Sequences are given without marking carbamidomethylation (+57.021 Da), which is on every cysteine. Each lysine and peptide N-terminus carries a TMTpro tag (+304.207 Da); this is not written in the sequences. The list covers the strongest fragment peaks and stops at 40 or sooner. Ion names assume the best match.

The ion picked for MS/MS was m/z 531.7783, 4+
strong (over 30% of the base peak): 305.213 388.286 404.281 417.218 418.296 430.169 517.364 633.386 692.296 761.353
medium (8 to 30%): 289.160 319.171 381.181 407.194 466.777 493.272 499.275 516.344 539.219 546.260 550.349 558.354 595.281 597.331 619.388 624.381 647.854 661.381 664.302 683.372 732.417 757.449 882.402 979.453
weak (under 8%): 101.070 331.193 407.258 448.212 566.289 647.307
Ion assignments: 319.17 = y3 +SGR; 448.21 = y4 +E; 595.28 = y5 +F; 430.17 = y7^2 +PS[Phospho]; 404.28 = b1 +V; 661.38 = b3 +EQ; 732.42 = b4 +A; 633.39 = b6^2 +TK; 664.30 = y6-H3PO4; 761.35 = y7-H3PO4; 381.18 = y7-H3PO4^2; 597.33 = y8-H3PO4^2; 647.85 = y9-H3PO4^2; 683.37 = y10-H3PO4^2; 624.38 = b6-H2O^2; 101.07 = Q immonium; 305.21 = tag ion
Putative peptide: VEQATKPS[Phospho]FESGR - firm
Modifications: phosphorylation on S8; Theoretical neutral mass: 2123.0909 Da; Bond coverage: 7 of 12; Observed mass: 2123.084 Da; Stretches of unproven order: E2-Q3, T5-K6, P7-S8, S11-R13

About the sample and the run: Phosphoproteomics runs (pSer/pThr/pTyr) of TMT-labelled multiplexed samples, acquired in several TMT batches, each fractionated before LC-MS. The sample: fraction: 1. The protease used was trypsin. MS/MS fragmentation: HCD.